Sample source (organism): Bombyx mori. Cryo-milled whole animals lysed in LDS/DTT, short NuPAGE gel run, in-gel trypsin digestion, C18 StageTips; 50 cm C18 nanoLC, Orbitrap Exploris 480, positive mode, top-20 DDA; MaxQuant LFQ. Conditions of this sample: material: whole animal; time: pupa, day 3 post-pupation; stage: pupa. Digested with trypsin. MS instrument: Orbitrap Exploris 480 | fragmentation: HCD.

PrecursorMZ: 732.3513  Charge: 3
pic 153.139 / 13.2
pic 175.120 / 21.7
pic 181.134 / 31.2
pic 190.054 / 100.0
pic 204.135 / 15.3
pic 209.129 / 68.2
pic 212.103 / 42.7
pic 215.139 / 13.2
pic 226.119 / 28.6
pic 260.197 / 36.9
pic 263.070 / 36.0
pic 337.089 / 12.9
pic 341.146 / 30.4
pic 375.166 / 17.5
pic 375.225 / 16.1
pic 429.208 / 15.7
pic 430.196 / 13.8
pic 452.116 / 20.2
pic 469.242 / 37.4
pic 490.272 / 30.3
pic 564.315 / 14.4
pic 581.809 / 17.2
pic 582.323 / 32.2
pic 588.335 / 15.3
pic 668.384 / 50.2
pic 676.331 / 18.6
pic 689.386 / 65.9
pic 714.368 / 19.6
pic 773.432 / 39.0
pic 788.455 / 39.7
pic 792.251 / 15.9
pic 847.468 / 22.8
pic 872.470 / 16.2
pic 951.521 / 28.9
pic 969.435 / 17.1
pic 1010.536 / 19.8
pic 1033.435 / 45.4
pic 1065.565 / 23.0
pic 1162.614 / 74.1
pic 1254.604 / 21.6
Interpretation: [+42.0106]-M[+15.9949]M[+15.9949]DPQDKLPNYVTNVDLK [secure, 99%]
PTMs: acetylation on the N-terminus, oxidation on M1 and oxidation on M2; Formula: C94H151N23O33S2; Bonds covered: 12 of 17; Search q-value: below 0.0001; Order taken from the database: P4-D6, K7-L8, N14-V15, L17-K18
Annotated peaks: 260.197 -> y2, 375.225 -> y3, 588.335 -> y5, 689.386 -> y6, 788.455 -> y7, 951.521 -> y8, 1065.565 -> y9, 1162.614 -> y10, 581.809 -> y10^2+, 872.470 -> y15^2+, 190.054 -> b1, 337.089 -> b2, 452.116 -> b3, 792.251 -> b6, 1033.435 -> b8, 969.435 -> b8-CH4SO, 212.103 -> int(PN), 226.119 -> int(PQ), 263.070 -> int(M[+15.9949]D), 341.146 -> int(DPQ), 375.166 -> int(PNY), 430.196 -> int(TNVD), 469.242 -> int(PQDK), 582.323 -> int(PQDKL)